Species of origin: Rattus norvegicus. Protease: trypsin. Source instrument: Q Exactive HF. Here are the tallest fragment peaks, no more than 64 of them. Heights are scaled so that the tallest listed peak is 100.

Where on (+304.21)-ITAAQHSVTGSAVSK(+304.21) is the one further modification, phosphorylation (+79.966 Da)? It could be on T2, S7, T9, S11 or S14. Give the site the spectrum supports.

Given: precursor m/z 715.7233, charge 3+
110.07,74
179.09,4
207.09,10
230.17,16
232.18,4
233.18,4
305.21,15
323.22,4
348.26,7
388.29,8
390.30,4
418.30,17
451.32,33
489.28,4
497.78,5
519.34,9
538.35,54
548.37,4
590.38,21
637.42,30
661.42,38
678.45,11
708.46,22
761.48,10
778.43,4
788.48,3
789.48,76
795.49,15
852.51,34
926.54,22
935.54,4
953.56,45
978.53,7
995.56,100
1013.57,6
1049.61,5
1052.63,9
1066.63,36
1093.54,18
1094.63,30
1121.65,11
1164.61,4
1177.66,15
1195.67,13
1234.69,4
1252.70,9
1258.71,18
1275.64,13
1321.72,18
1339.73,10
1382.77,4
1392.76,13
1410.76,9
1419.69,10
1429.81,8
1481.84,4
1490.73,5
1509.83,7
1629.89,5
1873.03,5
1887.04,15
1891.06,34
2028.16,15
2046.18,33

(+304.21)-ITAAQHS(+79.97)VTGSAVSK(+304.21), modified at S7. When tested against y7 at 953.56, y8 at 1052.63 and b7 at 1093.54, the placement at S7 holds and the placement at T9 does not. y6 at 852.51, y7 at 953.56 and b7 at 1093.54 will fit S7 but will not fit S11. The ions b4 at 661.42, b5 at 789.48 and b6 at 926.54 fit S7 and not T2.

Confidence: confident, 99%
Labelled peaks: immonium H 110.07; tag ion 305.21; a1 390.30; b1 418.30; y1 451.32; b2 519.34; y2 538.35; b3 590.38; y3 637.42; b4 661.42; y4 708.46; a5 761.48; b5 789.48; y5 795.49; y6 852.51; b6 926.54; y7-H2O 935.54; y7 953.56; b7-H3PO4 995.56; y8 1052.63; b7 1093.54; b8-H3PO4 1094.63; y9-H3PO4 1121.65; b9-H3PO4 1195.67; b10-H3PO4 1252.70; y10-H3PO4 1258.71; b9-H2O 1275.64; b11-H3PO4 1339.73; b12-H3PO4 1410.76; b11-H2O 1419.69; b12-H2O 1490.73; b13-H3PO4 1509.83; y14-H3PO4 1629.89